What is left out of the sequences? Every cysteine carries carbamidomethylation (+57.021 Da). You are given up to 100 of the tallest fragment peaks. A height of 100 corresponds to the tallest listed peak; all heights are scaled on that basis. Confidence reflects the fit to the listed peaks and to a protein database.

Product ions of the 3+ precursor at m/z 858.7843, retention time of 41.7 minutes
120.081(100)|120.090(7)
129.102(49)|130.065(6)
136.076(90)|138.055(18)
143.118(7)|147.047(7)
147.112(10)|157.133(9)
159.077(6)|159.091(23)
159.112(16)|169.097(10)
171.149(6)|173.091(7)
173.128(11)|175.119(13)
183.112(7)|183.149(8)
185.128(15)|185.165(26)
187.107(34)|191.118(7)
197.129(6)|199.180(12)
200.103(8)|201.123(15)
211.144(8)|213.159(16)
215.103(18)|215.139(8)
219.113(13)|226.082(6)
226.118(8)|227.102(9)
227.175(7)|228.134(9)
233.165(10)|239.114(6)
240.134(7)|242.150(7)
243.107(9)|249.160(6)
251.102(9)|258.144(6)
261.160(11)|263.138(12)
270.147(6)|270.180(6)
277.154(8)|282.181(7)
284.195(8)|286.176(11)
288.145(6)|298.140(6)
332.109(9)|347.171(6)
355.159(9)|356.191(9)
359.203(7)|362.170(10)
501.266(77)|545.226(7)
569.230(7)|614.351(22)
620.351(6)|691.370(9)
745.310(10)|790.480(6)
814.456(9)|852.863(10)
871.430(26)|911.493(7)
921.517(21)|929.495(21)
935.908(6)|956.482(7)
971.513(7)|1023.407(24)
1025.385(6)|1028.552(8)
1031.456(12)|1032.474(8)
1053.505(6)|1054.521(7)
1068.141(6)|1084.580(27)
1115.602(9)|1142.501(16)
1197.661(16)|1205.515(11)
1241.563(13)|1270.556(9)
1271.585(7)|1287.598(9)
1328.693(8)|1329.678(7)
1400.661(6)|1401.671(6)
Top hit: LPQPLIAGMYLMMSVDTVIPAGEK, probability 99%
Modifications: none
Calculated mass: 2573.3307 Da
Error: +0.1 ppm
From protein: Peptidyl-glycine alpha-amidating monooxygenase (PAM, P19021)
Location: 191-214
Neutral mass: 2573.331 Da
Order taken from the database: L1-P2, Q3-G8, T17-V18, P20-E23
Interpreted peaks: Y immonium (136.08), y5 (501.27), y1-H2O (129.10), b10 (1084.58), y6 (614.35), y9 (929.50), b9 (921.52), b11 (1197.66), y1 (147.11), y11 (1115.60), internal PAGE (355.16), y8 (814.46), b12 (1328.69), internal PAG (226.12), y10 (1028.55), b2 (211.14), a2 (183.15), internal IAG (242.15), y9-H2O (911.49), internal IPA (282.18), b8 (790.48), y2-H2O (258.14)

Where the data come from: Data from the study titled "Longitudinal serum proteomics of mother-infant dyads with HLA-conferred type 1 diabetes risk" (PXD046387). Origin (species): Homo sapiens. Recorded for this sample: material: cord blood serum; clinical group: HLA-conferred type 1 diabetes risk; time: birth. The digesting enzyme was trypsin. Recorded with HCD fragmentation (instrument: Q Exactive HF).